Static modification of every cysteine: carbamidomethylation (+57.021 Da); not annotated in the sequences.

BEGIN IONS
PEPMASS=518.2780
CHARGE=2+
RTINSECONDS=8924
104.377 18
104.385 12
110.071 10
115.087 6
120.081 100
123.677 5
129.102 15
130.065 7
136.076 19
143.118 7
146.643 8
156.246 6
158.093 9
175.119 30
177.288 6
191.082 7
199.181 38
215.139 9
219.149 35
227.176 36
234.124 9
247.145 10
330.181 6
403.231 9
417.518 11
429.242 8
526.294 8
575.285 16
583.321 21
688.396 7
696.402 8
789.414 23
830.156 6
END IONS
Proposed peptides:
  FVTLGDLDR [near certain, 98%]
Chemical formula: C46H74N12O15; Theoretical neutral mass: 1034.5397 Da; Mass error: +1.7 ppm; Bonds covered: 4 of 8; Protein: Nucleotidyltransferase domain protein (L490_0967, A0ABR4RB99); Location: 104-112; Protein's organism: Bordetella bronchiseptica; Measured neutral mass: 1034.541 Da; Stretches of unproven order: F1-V2, T3-L4, G5-D6, L7-D8
Fragment assignments:
y1	175.119
y3	403.231
y5	575.285
y7	789.414
b2	247.145
y1-NH3	158.093
b3-H2O	330.181
a2	219.149
internal TL	215.139
F immonium	120.081

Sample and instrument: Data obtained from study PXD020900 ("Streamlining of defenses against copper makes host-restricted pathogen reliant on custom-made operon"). The origin of the sample is Bordetella bronchiseptica. Recorded for this sample: material: cells; medium: Stainer-Scholte medium. Protease used: trypsin. The instrument used was Q Exactive.